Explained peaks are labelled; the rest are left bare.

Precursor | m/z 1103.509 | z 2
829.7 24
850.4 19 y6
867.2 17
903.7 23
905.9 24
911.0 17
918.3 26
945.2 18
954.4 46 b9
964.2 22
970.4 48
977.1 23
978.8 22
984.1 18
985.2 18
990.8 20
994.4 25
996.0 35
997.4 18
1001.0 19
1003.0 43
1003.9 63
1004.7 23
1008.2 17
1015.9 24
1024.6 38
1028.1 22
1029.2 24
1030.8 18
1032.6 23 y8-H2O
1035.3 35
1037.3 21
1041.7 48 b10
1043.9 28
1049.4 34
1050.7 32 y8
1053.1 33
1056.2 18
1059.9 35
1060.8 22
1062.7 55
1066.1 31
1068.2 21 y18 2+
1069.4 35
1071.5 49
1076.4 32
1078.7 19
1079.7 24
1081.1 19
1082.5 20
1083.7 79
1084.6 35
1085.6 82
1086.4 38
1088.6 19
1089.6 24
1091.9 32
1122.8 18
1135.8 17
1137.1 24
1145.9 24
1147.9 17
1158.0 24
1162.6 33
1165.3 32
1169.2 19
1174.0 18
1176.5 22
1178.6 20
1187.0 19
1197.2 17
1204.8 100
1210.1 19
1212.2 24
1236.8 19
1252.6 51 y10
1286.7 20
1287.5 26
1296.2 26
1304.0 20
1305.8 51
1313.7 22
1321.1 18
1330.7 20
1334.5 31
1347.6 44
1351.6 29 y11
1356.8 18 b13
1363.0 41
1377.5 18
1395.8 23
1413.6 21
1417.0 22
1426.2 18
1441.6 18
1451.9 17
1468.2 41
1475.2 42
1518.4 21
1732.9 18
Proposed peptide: AQAEIVNEVSDEAWAAEW(diox)R (0.15); else AQAEIVNEVSDEAW(diox)AAEWR (0.15)
Observed mass: 2205.003 Da

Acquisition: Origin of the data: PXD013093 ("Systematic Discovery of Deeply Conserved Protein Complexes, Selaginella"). Sampled organism(s): Selaginella moellendorffii. Recorded for this sample: run type: fraction series; material: green tissue; extract: native protein extract, size exclusion chromatography; fraction: SEC fraction 04. The proteins underwent trypsin digestion. MS instrument: Orbitrap Fusion Lumos. The fragment scans are low resolution (about ±0.5 m/z).